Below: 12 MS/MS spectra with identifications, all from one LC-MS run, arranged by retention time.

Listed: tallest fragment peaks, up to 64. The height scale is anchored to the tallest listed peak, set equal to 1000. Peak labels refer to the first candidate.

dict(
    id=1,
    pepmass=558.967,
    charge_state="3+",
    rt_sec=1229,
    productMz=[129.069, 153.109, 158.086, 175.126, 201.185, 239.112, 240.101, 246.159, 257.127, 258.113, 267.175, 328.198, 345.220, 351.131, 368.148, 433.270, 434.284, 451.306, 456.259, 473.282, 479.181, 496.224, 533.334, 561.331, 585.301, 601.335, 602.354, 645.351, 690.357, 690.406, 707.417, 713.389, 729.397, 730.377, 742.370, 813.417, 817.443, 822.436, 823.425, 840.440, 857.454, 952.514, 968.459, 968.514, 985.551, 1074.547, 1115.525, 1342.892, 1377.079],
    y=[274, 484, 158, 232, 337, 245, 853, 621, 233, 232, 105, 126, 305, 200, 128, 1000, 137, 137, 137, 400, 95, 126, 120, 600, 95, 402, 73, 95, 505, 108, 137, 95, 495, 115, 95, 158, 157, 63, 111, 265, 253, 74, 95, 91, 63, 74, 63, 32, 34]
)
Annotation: y(2) +AR 246.159, y(3) +V 345.220, y(4) +Q 473.282, y(5) +Q 601.335, y(6) +Q 729.397, y(7) +Q 857.454, b(1) +[iTRAQ8plex]-Q 433.270, b(2) +Q 561.331, b(6) 1074.547, y(3)-NH3 328.198, y(4)-NH3 456.259, y(7)-NH3 840.440, a(2) 533.334
Rank 1: [iTRAQ8plex]-QQEQQQQQVAR, probability 99%
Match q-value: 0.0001
Stretches of unproven order: E3-Q4, A10-R11

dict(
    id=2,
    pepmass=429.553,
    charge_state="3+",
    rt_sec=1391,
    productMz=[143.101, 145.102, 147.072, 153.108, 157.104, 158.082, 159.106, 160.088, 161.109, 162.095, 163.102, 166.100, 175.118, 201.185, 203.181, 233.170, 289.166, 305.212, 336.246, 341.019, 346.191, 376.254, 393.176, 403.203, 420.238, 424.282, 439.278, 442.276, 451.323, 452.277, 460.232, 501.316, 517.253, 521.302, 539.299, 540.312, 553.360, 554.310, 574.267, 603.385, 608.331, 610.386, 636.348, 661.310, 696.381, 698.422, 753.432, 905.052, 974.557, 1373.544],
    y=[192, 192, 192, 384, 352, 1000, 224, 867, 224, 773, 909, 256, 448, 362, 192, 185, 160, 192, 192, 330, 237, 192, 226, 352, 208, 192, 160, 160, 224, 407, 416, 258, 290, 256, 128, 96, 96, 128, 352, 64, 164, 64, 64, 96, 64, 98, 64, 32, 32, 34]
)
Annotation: y(1) +R 175.118, y(3) +GG 289.166, y(5) +GG 403.203, y(6) +G 460.232, y(7) +G 517.253, y(8) +G 574.267, y(9) +S 661.310, b(1) +[iTRAQ8plex]-F 452.277, b(2)-H2O 521.302, b(3)-H2O 608.331, a(1) 424.282, intact tag 305.212
Rank 1: [iTRAQ8plex]-FSSSGGGGGGGR, probability 99%
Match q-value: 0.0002
Stretches of unproven order: none

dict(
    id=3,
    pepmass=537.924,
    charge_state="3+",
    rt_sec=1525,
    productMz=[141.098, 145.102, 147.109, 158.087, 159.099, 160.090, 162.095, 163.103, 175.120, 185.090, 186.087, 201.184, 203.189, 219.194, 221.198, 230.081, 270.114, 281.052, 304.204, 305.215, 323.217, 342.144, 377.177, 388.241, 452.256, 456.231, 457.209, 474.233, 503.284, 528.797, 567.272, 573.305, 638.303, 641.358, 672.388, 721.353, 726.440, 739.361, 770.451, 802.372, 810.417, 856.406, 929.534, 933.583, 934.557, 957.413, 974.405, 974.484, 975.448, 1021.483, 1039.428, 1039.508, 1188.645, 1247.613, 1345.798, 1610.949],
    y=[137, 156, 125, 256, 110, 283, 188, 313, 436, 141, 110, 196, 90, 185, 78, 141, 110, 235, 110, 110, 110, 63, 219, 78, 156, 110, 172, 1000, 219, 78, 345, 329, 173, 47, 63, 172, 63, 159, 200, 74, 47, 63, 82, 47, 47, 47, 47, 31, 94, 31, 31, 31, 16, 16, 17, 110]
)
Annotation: y(1) +R 175.120, y(3) +SD 377.177, y(4) +P 474.233, y(5) +V 573.305, y(7) +ND 802.372, b(1) +[iTRAQ8plex]-M[Oxidation] 452.256, b(2) +D 567.272, b(3) +A 638.303, b(4) +T 739.361, y(4)-NH3 457.209, y(9)-NH3 957.413, b(4)-H2O 721.353, int AN 186.087, intact tag 305.215
Rank 1: [iTRAQ8plex]-M[Oxidation]DATANDVPSDR, probability 99%
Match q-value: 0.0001
Stretches of unproven order: N6-D7, S10-D11

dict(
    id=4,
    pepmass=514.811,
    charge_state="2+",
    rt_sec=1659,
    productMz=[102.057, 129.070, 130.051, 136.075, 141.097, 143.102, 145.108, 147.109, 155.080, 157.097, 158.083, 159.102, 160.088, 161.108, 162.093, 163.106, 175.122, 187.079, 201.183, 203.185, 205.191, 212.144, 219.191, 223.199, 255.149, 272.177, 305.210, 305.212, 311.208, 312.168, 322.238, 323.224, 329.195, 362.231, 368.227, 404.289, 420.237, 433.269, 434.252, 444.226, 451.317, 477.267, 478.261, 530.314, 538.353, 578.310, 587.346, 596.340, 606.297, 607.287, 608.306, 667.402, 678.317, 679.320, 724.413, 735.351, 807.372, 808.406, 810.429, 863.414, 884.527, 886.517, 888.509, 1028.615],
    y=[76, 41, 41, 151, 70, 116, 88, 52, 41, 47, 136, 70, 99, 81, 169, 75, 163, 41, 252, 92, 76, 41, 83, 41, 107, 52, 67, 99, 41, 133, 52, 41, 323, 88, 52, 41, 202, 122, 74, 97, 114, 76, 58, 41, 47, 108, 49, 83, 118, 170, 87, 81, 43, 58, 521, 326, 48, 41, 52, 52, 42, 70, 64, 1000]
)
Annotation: y(1) +R 175.122, y(2) +P 272.177, y(3) +G 329.195, y(7) 667.402, b(1) +[iTRAQ8plex]-G 362.231, b(3) +PA 530.314, b(4) +G 587.346, y(2)-NH3 255.149, y(3)-NH3 312.168
Rank 1: [iTRAQ8plex]-GPAGLGPR, probability 90%
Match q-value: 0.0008
Stretches of unproven order: P2-A3

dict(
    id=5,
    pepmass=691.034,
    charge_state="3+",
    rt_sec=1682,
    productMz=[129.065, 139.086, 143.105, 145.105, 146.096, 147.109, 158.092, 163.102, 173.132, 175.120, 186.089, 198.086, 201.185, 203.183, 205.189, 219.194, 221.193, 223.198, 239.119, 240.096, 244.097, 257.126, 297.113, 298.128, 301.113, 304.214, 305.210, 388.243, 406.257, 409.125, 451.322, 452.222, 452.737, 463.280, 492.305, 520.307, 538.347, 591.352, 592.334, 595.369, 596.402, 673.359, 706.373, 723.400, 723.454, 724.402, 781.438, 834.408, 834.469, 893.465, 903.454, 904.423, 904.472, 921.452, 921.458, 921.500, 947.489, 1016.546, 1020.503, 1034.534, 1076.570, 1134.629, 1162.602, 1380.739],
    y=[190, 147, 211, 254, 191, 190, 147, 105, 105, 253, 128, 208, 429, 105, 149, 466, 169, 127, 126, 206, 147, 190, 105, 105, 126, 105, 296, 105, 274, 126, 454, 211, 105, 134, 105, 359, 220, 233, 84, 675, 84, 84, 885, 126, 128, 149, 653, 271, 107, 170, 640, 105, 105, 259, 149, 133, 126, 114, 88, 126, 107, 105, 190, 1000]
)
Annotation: y(1) +K[iTRAQ8plex] 451.322, y(2) +S 538.347, y(3) +G 595.369, y(4) +E 724.402, y(5) +G 781.438, b(1) +[iTRAQ8plex]-T 406.257, b(2) +G 463.280, b(3) +G 520.307, b(5) +AD 706.373, b(7) +QS 921.458, b(8) +L 1034.534, b(9) +Q 1162.602, b(7)-H2O 903.454, b(7)-NH3 904.423, b(8)-H2O 1016.546, a(3) 492.305, a(7) 893.465, int GGAD 301.113, intact tag 305.210
Rank 1: [iTRAQ8plex]-TGGADQSLQQGEGSK[iTRAQ8plex], probability 99%
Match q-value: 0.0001
Stretches of unproven order: A4-D5, Q6-S7

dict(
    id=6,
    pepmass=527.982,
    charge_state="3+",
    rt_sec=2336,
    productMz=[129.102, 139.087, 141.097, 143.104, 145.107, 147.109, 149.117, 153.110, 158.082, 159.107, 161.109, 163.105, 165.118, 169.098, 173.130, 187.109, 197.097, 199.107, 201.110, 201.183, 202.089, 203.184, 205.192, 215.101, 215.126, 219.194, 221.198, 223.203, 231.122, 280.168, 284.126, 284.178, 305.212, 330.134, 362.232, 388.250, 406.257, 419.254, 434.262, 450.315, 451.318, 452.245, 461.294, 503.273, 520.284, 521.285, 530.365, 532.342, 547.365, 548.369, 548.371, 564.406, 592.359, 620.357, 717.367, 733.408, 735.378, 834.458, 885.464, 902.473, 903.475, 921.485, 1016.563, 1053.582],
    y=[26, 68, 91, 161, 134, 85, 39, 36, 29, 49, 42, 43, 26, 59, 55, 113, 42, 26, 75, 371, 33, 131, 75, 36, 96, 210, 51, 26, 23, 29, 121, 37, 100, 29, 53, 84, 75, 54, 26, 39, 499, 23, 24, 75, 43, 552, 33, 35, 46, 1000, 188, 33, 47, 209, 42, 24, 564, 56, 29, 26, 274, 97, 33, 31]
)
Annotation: y(1) +K[iTRAQ8plex] 451.318, y(2) +P 548.371, b(1) +[iTRAQ8plex]-T 406.257, b(2) +D 521.285, b(3) +V 620.357, b(4) +D 735.378, b(5) +V 834.458, b(6) +S 921.485, b(2)-H2O 503.273, b(4)-H2O 717.367, b(6)-H2O 903.475, b(7)-H2O 1016.563, a(3) 592.359, intact tag 305.212
Rank 1: [iTRAQ8plex]-TDVDVSLPK[iTRAQ8plex], probability 99%
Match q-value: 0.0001
Stretches of unproven order: none

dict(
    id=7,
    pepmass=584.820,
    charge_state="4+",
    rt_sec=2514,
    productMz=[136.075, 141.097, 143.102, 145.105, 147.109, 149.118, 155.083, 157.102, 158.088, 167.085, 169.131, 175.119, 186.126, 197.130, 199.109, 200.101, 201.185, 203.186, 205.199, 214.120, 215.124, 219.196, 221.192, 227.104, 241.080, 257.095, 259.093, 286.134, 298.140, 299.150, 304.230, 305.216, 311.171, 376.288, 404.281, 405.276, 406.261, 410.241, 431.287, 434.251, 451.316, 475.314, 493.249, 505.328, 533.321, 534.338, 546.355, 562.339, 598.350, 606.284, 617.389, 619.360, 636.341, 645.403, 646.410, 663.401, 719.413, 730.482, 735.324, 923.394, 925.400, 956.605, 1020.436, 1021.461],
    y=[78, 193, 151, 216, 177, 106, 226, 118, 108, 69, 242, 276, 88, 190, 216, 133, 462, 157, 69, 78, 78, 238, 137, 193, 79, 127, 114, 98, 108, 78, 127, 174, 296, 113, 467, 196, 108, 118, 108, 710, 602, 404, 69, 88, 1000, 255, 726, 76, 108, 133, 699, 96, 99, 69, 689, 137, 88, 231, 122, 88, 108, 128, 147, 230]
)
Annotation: y(1) +K[iTRAQ8plex] 451.316, y(2) +M[Oxidation] 598.350, b(1) +[iTRAQ8plex]-E 434.251, b(2) +V 533.321, b(3) +I 646.410, a(1) 406.261, a(2) 505.328, int PEA 298.140, int PVN 311.171, int PVNV 410.241
Rank 1: [iTRAQ8plex]-EVIPVNVPEAQEEM[Oxidation]K[iTRAQ8plex], probability 90%
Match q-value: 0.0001
Stretches of unproven order: P4-E13

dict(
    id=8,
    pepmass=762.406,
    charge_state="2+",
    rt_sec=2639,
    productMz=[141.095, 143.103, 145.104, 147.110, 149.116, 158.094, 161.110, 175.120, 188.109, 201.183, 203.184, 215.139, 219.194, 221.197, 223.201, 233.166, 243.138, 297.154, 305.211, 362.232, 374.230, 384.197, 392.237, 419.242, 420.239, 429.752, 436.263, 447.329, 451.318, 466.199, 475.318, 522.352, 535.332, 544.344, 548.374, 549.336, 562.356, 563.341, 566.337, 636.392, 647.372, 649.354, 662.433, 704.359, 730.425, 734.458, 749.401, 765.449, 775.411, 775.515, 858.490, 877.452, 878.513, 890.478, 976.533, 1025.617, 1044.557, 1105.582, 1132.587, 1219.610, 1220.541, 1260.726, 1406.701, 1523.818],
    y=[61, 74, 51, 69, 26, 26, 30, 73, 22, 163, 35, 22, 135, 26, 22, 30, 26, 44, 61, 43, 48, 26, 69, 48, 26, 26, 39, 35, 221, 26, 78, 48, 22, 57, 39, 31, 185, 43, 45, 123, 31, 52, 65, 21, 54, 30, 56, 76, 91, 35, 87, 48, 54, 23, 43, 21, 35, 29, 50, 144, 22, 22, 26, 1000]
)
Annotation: y(1) +R 175.120, y(3) +ML 419.242, y(6) +QVE 775.411, y(9) +LED 1132.587, b(1) +[iTRAQ8plex]-S 392.237, b(4) +LED 749.401, b(5) +Q 877.452, b(6) +V 976.533, b(7) +E 1105.582, y(1)-NH3 158.094, parent 1523.818, intact tag 305.211
Rank 1: [iTRAQ8plex]-SLEDQVEMLR, probability 90%
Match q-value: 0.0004
Stretches of unproven order: L2-D4, M8-L9

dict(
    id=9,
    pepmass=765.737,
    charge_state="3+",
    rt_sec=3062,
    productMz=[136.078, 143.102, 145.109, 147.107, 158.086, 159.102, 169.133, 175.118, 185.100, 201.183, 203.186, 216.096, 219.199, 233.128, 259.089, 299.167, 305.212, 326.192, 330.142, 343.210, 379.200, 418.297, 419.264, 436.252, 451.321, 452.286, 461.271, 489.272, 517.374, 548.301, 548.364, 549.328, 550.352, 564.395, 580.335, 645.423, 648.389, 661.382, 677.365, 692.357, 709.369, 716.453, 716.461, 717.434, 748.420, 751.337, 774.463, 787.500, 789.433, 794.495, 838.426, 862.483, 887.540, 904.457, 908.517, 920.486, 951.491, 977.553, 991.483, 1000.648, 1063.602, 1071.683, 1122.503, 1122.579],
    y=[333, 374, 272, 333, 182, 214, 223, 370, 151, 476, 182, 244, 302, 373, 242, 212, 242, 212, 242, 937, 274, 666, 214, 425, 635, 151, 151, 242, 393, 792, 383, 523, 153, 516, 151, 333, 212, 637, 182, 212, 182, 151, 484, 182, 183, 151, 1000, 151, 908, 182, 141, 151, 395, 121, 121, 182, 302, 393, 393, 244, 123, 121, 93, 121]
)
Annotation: y(1) +R 175.118, y(6) 677.365, y(7) +A 748.420, y(9) +EN 991.483, b(1) +[iTRAQ8plex]-M 436.252, b(2) +L 549.328, b(7) 977.553, b(4)-H2O 717.434, b(5)-H2O 774.463, intact tag 305.212
Rank 1: [iTRAQ8plex]-MLVSGQGPVMENAQGLGFR, probability 85% / [iTRAQ8plex]-LVQAAQM[Oxidation]LQSDPYSVPAR as its M+1 isotope, probability 5%
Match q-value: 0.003
Stretches of unproven order: V3-G7, P8-M10, E11-N12, Q14-F18

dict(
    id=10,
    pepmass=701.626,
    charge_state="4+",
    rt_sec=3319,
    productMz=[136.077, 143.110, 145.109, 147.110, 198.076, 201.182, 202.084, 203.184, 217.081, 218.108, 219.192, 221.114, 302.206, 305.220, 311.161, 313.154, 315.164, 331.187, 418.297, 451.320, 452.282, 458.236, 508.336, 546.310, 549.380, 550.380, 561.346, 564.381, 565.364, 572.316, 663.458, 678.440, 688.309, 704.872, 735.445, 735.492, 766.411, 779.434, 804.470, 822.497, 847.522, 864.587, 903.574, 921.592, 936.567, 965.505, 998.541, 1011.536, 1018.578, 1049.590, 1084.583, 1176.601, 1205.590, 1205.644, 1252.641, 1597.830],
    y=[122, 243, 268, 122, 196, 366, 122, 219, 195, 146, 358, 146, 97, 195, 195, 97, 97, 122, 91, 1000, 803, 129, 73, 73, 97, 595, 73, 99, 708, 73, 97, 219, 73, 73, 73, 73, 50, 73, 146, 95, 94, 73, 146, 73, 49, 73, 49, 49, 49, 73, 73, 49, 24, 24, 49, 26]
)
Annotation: y(1) +K[iTRAQ8plex] 451.320, y(2) +V 550.380, y(3) +L 663.458, y(19)(2+) 1176.601, b(1) +[iTRAQ8plex]-F 452.282, b(2) +I 565.364, b(3) +I 678.440, b(5) +GS 822.497, b(9) 1252.641, y(5)-NH3 847.522, b(6)-H2O 903.574, int SE 217.081, int ISN 315.164
Rank 1: [iTRAQ8plex]-FIIGSVSEDNSEDEISNLVK[iTRAQ8plex], probability 90%
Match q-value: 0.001
Stretches of unproven order: G4-S5, V6-D9, N10-N17

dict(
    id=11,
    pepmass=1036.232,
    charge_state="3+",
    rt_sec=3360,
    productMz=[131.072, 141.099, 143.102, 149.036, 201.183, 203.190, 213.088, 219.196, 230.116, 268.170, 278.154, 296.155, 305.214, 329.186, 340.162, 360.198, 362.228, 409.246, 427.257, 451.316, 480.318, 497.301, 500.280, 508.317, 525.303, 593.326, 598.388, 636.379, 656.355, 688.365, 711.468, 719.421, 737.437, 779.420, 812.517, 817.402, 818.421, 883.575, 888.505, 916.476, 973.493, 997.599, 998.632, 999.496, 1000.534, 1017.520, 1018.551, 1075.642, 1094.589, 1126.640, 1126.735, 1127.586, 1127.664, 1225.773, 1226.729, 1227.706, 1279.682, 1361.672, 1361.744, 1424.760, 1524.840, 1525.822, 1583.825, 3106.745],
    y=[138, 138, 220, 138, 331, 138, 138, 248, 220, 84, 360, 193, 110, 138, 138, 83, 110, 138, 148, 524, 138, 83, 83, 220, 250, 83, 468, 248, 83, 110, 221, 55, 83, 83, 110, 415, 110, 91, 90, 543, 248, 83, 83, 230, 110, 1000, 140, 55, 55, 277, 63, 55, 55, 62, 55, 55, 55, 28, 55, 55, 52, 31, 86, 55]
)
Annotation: y(1) +K[iTRAQ8plex] 451.316, y(2) +F 598.388, y(3) +L 711.468, y(4) +T 812.517, y(7) +GGA 997.599, y(8) +E 1126.640, b(1) +[iTRAQ8plex]-G 362.228, b(2) +Y 525.303, b(3) +Y 688.365, b(4) +E 817.402, b(5) +V 916.476, b(6) +T 1017.520, b(11) 1524.840, b(6)-H2O 999.496, a(2) 497.301, int PPTL 409.246, int PPTLV 508.317, intact tag 305.214
Rank 1: [iTRAQ8plex]-GYYEVTPPTLVQTQVEGGATLFK[iTRAQ8plex], probability 99%
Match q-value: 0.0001
Stretches of unproven order: P7-V11, Q12-V15, G17-A19

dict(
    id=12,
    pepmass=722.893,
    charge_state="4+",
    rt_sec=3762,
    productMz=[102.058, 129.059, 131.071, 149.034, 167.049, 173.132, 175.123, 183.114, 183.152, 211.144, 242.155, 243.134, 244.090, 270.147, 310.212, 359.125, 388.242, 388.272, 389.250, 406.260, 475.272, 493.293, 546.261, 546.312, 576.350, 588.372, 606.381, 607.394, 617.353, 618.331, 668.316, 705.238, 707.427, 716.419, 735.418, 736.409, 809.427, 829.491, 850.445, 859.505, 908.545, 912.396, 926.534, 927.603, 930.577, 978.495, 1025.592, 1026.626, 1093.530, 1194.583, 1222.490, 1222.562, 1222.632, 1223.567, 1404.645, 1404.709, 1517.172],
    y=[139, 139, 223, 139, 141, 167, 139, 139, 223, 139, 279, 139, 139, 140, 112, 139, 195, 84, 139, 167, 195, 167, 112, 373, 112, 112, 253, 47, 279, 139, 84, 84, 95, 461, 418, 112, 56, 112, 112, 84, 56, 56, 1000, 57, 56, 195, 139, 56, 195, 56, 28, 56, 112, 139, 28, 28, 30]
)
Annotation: y(7) 716.419, y(8) +L 829.491, y(9) +P 926.534, y(10) +V 1025.592, b(1) +[iTRAQ8plex]-T 406.260, b(2) +S 493.293, b(3) +I 606.381, b(4) +E 735.418, b(5) +D 850.445, b(6) +Q 978.495, b(7) +D 1093.530, b(8) +E 1222.562, y(9)-H2O 908.545, b(3)-H2O 588.372, a(4) 707.427, a(8) 1194.583, int VPL 310.212
Rank 1: [iTRAQ8plex]-TSIEDQDELSSLLQVPLVAGTVNR, probability 99%
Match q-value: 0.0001
Stretches of unproven order: L9-Q14, V18-R24

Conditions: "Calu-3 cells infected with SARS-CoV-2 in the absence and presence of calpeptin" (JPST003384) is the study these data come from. The sample was prepared from Homo sapiens. The sample: strain: Calu-3; material: cells. The enzyme used for digestion was trypsin. Data acquired on TripleTOF 5600.